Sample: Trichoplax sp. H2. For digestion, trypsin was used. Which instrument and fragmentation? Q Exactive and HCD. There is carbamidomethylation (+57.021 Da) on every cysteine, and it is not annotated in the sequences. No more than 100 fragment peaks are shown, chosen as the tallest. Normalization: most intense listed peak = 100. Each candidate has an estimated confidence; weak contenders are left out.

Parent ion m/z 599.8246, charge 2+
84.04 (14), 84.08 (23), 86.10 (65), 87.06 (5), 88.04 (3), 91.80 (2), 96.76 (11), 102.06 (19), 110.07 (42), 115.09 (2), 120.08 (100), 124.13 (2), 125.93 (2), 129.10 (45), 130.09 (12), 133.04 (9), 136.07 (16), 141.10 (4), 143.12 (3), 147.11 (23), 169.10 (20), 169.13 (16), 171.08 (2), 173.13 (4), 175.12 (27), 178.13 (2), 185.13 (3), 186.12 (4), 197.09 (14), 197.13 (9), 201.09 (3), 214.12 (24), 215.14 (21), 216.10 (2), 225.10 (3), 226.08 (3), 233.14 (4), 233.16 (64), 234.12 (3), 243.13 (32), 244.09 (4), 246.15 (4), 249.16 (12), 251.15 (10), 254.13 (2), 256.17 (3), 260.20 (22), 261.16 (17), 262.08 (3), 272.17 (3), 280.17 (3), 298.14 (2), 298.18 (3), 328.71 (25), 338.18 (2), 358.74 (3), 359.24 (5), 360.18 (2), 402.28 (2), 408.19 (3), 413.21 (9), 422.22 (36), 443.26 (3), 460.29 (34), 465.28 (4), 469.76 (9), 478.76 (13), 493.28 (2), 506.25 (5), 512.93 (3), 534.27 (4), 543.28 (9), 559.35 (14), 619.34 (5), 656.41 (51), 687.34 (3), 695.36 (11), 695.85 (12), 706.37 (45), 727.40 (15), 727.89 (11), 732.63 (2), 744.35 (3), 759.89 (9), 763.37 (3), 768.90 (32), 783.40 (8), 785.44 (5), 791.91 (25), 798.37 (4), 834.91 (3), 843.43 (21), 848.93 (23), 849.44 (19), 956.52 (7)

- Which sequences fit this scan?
  IELHSLTTER 99%

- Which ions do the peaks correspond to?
  y1 (175.12); y4 (506.25); y5 (619.34); y6 (706.37); y7 (843.43); y7(2+) (422.22); y8 (956.52); y8(2+) (478.76); y9(2+) (543.28); b2 (243.13); b4 (493.28); y7-H2O(2+) (413.21); y8-H2O(2+) (469.76); y9-H2O(2+) (534.27); a2 (215.14); a4 (465.28); internal LHS (338.18); imm(E-H2O) (84.04); imm(L/I) (86.10); imm(E) (102.06); imm(H) (110.07)
Probably mixed in: VNETNREPAEPVTLAR (3+), giving b2 (214.12); y2 (246.15); y3 (359.24); y4 (460.29); y5 (559.35); y6 (656.41)